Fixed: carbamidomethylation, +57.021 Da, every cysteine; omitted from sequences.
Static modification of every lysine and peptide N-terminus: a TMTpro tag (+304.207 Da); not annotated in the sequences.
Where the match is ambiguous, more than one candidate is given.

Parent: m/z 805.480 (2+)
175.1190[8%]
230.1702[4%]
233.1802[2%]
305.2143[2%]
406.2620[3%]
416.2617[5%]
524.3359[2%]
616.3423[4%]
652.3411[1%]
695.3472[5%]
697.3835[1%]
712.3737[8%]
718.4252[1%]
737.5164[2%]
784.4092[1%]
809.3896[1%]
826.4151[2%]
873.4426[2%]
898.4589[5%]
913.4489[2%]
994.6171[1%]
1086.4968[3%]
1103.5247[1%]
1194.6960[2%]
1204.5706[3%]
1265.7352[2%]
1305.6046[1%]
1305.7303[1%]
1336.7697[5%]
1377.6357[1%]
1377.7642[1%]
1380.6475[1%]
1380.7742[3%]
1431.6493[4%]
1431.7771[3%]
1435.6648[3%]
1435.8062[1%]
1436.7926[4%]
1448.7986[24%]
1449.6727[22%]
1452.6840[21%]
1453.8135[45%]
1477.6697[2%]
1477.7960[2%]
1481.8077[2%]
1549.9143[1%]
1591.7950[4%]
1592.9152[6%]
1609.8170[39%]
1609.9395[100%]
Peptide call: KQEAEAAVR
Certainty: 90%
Mods: only the fixed ones
Monoisotopic mass: 1608.9444 Da
Explained intensity: 9%
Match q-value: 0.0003
Fragment annotation: 175.1190 is y(1)+, 416.2617 is y(4)+, 616.3423 is y(6)+, 873.4426 is y(8)+, 737.5164 is b(1)+, 994.6171 is b(3)+, 1194.6960 is b(5)+, 1265.7352 is b(6)+, 1336.7697 is b(7)+, 718.4252 is b(8)++, 305.2143 is intact tag

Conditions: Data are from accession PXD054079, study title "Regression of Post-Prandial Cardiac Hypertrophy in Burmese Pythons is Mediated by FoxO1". Sampled organism(s): Python bivittatus. Proteins were cut into peptides with trypsin. Which instrument? Q Exactive HF-X. These are deconvoluted peaks, so an ion of higher charge, the precursor included, can appear at its 1+ m/z.